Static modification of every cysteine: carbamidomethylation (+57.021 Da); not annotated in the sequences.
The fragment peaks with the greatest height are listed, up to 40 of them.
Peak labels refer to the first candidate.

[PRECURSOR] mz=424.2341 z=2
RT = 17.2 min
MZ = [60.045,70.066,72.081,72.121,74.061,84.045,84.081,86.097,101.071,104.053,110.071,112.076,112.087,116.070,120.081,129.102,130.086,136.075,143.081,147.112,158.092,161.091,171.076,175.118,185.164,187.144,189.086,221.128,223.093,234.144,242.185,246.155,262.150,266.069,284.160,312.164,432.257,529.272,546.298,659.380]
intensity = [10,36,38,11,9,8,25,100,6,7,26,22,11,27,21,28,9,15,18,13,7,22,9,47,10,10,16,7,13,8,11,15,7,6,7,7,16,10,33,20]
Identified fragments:
m/z 175.118: y1
m/z 262.150: y2
m/z 432.257: y4
m/z 546.298: y5
m/z 659.380: y6
m/z 189.086: b2
m/z 158.092: y1-NH3
m/z 529.272: y5-NH3
m/z 171.076: b2-H2O
m/z 284.160: b3-H2O
m/z 60.045: a1
m/z 161.091: a2
m/z 74.061: Imm-T
m/z 86.097: Imm-L/I
m/z 112.087: Imm-R-NH3
Match: STLNGLSR (confidence 99%)
PTMs: none | Elemental formula: C34H62N12O13 | Theoretical neutral mass: 846.4559 Da | Precursor mass error: -2.7 ppm | Intensity explained: 45% | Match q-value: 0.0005

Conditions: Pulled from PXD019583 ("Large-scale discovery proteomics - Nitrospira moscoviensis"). The sample derives from Nitrospira moscoviensis. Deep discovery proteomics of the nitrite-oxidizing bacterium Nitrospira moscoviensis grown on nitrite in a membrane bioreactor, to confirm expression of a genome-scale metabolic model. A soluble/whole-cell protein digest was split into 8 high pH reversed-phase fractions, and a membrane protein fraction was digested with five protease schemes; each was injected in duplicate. Sample conditions: run type: fraction series; strain: M-1; genome: NZ_CP011801.1; material: cells; medium: NOB mineral salts medium with nitrite; setting: membrane bioreactor, steady state; extract: soluble protein fraction, high pH reversed-phase fractionated; fraction: high pH fraction 3. The proteins had been digested by trypsin. Measurements were performed with Q Exactive as the instrument.